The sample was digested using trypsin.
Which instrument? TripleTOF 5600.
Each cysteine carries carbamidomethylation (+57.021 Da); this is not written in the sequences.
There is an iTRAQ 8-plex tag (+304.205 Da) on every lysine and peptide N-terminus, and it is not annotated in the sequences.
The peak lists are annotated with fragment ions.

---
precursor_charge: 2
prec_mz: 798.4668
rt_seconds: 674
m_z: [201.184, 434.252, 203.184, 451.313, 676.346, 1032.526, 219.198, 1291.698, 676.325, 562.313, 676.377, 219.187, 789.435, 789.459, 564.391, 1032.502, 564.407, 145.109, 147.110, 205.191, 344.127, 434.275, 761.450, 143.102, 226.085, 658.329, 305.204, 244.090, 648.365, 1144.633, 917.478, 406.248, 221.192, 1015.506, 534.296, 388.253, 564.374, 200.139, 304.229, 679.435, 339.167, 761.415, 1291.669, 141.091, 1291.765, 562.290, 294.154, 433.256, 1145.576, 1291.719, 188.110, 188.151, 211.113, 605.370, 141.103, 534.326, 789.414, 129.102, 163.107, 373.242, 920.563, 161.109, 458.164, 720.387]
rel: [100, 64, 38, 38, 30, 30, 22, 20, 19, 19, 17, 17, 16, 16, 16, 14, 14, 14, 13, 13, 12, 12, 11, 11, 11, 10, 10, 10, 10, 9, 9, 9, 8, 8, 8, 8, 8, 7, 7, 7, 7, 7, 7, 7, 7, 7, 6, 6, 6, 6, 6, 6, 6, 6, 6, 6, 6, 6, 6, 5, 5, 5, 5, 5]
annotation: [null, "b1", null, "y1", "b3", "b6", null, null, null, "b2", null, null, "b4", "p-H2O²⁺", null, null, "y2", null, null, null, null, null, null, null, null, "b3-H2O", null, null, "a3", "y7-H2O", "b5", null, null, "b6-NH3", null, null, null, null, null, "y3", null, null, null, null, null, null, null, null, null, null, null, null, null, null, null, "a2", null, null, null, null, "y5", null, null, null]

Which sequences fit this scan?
{"EQNLQDIK": 0.99}

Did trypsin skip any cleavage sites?
None were missed.

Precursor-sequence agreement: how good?
The computed m/z is 798.4643; the error is therefore +3.2 ppm.

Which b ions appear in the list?
b1, b2, b3, b4, b5 and b6.

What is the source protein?
Alpha-adducin (Add1, Q63028), residues 508 to 515.